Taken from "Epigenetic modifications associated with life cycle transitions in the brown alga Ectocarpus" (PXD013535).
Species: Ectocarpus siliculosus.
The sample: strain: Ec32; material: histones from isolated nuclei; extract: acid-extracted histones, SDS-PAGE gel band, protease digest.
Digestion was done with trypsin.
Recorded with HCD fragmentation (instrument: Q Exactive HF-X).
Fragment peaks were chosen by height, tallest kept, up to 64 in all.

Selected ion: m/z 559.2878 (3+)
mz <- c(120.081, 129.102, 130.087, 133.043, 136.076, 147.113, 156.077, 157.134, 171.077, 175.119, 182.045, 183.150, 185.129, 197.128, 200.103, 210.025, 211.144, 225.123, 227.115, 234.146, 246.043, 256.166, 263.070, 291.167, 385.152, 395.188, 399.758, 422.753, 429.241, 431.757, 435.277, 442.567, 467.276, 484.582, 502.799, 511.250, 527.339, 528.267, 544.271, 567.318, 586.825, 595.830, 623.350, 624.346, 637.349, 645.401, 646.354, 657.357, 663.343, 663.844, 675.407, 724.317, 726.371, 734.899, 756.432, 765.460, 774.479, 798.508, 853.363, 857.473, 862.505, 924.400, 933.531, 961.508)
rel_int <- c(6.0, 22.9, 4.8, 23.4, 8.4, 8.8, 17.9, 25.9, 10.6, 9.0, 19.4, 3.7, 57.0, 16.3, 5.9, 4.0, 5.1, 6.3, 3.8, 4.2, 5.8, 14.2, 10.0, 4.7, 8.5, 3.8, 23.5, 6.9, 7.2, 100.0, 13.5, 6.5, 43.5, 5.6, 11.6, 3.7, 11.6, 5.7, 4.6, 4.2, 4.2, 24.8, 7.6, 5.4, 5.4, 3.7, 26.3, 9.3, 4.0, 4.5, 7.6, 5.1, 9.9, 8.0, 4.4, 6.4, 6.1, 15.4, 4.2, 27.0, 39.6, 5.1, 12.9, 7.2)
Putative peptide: [Gln->pyro-Glu]-QLC[Carbamidomethyl]TGEGPVKGFKGSK, 0.99
Modifications: cyclisation to pyroglutamate on the N-terminus and carbamidomethylation on C3
Formula: C73H118N20O23S
Explained intensity: 25%
Bonds covered: 9 of 15
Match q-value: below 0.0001
Species: Ectocarpus siliculosus
What each peak is: 646.35 -> y13++ | 595.83 -> y12++ | 133.04 -> imm(C(cam)) | 129.10 -> y1-H2O+ | 197.13 -> a2+ | 502.80 -> y10++ | 726.37 -> y14++ | 147.11 -> y1+ | 385.15 -> b3+ | 623.35 -> y6+ | 225.12 -> b2+ | 120.08 -> imm(F) | 484.58 -> y14+++ | 637.35 -> y13-H2O++ | 130.09 -> y1-NH3+ | 291.17 -> y3+ | 586.83 -> y12-H2O++ | 567.32 -> y11++ | 234.15 -> y2+